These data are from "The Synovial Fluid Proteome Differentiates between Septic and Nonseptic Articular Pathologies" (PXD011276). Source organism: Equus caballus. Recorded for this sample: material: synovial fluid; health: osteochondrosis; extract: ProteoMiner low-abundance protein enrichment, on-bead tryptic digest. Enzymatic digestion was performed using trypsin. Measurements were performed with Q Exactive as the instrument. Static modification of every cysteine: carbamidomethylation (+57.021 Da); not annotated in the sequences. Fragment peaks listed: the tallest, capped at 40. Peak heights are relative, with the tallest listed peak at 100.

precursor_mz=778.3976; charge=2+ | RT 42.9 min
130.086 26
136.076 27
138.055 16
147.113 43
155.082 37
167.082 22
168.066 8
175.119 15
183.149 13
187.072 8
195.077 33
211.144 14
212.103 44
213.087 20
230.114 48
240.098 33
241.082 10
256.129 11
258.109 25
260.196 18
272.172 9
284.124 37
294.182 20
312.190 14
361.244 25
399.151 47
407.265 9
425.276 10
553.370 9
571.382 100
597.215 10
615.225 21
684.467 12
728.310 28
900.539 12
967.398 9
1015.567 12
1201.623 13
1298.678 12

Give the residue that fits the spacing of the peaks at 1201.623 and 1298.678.
A residue mass of 97.053, that of proline (P), matches the observed gap of 97.055.

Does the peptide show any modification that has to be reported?
Affirmative: deamidation on N6.

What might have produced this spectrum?
QEPGEN(deam)SEIPLTLK, probability 0.99

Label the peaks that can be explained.
130.086  y1-NH3
147.113  y1
155.082  PG internal
183.149  IP-CO internal
187.072  GE internal
211.144  IP internal
230.114  a2
240.098  b2-H2O
241.082  b2-NH3
258.109  b2
260.196  y2
284.124  EPG internal
294.182  PLT-H2O internal
312.190  PLT internal
361.244  y3
399.151  PGEN(deam) internal
425.276  IPLT internal
553.370  y5-H2O
571.382  y5
615.225  PGEN(deam)SE internal
684.467  y6
900.539  y8
967.398  b9-H2O
1015.567  y9
1201.623  y11
1298.678  y12